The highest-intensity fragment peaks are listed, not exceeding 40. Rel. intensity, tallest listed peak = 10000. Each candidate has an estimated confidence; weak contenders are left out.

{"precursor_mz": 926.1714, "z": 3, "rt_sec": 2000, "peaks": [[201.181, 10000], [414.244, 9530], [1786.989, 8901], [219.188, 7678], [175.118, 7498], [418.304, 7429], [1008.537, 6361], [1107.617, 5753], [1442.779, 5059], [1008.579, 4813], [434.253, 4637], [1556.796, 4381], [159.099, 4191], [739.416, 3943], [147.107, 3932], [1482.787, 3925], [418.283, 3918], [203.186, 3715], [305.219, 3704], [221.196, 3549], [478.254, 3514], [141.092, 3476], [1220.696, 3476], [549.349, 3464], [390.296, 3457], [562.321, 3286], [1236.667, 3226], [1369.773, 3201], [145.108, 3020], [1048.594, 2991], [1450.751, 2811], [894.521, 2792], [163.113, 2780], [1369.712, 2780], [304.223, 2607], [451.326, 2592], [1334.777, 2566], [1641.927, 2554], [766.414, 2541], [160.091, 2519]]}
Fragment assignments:
mz,ion
175.118,y1
1008.537,y8
1107.617,y9
1442.779,b7
434.253,b1
1556.796,b8
1220.696,y10
562.321,b2
1236.667,b16-NH3 2+
766.414,b4
Peptide matches:
1. (itraq8)-EQGFK(itraq8)EDNIVTQTYLNLR - 0.90
Monoisotopic mass: 2775.5017 Da | Matched intensity: 27% | Cleavages seen: 8 of 17 | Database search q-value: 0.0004

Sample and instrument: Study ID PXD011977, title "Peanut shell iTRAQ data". Derived from Arachis hypogaea. Recorded for this sample: run type: fraction series; material: shell; extract: high-pH reversed-phase peptide fraction; itraq channels: mixed treatment conditions. Digestion of the proteins employed trypsin. Note that the instrument was TripleTOF 5600.